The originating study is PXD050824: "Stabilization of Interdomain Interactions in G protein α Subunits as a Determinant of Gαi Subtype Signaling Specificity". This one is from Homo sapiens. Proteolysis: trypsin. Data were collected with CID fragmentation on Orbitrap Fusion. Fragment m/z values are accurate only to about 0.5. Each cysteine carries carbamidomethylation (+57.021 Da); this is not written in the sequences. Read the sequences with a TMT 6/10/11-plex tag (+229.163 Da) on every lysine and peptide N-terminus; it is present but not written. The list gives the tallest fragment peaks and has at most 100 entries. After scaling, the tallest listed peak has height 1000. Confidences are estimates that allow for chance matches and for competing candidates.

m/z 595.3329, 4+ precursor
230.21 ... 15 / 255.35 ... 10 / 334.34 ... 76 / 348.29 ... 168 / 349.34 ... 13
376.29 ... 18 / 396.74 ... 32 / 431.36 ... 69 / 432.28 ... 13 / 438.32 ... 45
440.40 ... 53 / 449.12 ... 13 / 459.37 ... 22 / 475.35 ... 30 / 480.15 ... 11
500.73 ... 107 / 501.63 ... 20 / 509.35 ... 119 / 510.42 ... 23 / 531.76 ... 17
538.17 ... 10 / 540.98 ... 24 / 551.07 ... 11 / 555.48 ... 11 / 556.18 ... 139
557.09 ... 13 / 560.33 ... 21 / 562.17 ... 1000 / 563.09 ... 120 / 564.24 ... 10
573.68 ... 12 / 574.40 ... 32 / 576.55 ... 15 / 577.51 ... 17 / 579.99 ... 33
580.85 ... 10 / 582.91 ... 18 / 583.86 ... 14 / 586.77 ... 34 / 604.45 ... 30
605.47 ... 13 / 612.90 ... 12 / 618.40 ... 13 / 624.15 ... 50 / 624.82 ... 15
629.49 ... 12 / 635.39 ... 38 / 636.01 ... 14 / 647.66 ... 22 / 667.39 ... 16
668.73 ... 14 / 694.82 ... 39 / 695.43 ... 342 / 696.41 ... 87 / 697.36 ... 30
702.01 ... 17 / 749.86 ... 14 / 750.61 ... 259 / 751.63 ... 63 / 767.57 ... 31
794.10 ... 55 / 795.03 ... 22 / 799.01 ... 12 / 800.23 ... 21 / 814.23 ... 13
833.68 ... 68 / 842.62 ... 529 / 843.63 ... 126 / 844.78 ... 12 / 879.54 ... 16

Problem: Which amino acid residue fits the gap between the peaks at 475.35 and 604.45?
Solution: For a gap of 129.10, the match is glutamate (E), with residue mass 129.04.

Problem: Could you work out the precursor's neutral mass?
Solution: (m/z − 1.00728) × 4 = 2377.302 Da.

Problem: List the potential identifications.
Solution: AHAWPSPYKDYEVK (99%)

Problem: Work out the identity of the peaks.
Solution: b4²⁺ = 348.29 | b5²⁺ = 396.74 | b2 = 438.32 | b6²⁺ = 440.40 | y2 = 475.35 | y8³⁺ = 500.73 | b3 = 509.35 | b3 isotope = 510.42 | y10-H2O³⁺ = 556.18 | y10³⁺ = 562.17 | y3 = 604.45 | y3 isotope = 605.47 | b4 = 695.43 | b4 isotope = 696.41 | y8²⁺ = 750.61 | y4 = 767.57 | y9²⁺ = 794.10 | y10²⁺ = 842.62